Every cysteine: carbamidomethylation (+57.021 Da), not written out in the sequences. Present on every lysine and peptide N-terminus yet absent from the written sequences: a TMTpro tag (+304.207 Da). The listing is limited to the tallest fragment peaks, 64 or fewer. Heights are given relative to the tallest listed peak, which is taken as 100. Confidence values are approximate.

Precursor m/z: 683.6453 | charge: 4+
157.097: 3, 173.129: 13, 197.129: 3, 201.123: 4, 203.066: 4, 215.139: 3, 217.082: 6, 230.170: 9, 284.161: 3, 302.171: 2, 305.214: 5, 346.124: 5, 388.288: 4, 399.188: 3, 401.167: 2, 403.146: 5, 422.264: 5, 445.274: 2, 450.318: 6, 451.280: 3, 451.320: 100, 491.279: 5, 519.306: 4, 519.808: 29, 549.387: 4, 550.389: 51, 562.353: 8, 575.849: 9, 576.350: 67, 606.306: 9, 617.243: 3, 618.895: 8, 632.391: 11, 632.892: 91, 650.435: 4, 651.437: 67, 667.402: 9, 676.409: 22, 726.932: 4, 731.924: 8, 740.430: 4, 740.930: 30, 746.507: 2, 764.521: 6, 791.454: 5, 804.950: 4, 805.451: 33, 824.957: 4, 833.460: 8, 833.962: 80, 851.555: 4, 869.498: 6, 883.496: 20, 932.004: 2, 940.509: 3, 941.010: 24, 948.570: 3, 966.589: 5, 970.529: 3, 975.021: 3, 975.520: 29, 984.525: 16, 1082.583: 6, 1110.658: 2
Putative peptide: ADDKLISEEGVDSLTVK
P(correct): 99%
Mods: only the fixed ones; Elemental formula: C101[13C]21H206N22[15N]6O40; Share of listed intensity explained: 86%; Cleavages seen: 15 of 16; Organism: Mus musculus; Measured neutral mass: 2730.552 Da; Residues whose order the peaks leave open: A1-D2
Explained peaks: y1 +K = 451.320, y2 +V = 550.389, y3 +T = 651.437, y4 +L = 764.521, y5 +S = 851.555, y6 +D = 966.589, b2 +AD = 491.279, b3 +D = 606.306, b4^2+ +K = 519.808, b5^2+ +L = 576.350, b6^2+ +I = 632.892, b7^2+ +S = 676.409, b8^2+ +E = 740.930, b9^2+ +E = 805.451, b10^2+ +G = 833.962, b11^2+ +V = 883.496, b12^2+ +D = 941.010, b13^2+ +S = 984.525, y4-H2O = 746.507, y6-H2O = 948.570, b7-H2O^2+ = 667.402, b8-H2O^2+ = 731.924, b10-H2O^2+ = 824.957, b12-H2O^2+ = 932.004, b13-H2O^2+ = 975.520, b15-H2O^2+ = 1082.583, internal GV = 157.097, internal IS-CO = 173.129, internal LT-H2O = 197.129, internal IS = 201.123, internal DS = 203.066, internal LT = 215.139, internal SE = 217.082, internal SLT-H2O = 284.161, internal SLT = 302.171, internal SEE = 346.124, internal EGVD = 401.167, internal SEEG = 403.146, whole tag = 305.214

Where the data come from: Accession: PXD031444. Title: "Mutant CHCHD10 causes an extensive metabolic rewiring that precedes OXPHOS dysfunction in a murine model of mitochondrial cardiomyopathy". Biological source: Mus musculus. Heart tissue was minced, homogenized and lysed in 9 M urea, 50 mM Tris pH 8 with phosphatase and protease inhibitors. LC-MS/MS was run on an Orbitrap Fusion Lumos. Digestion was done with trypsin. The mass spectrometer used was Orbitrap Fusion Lumos, with HCD as the fragmentation method.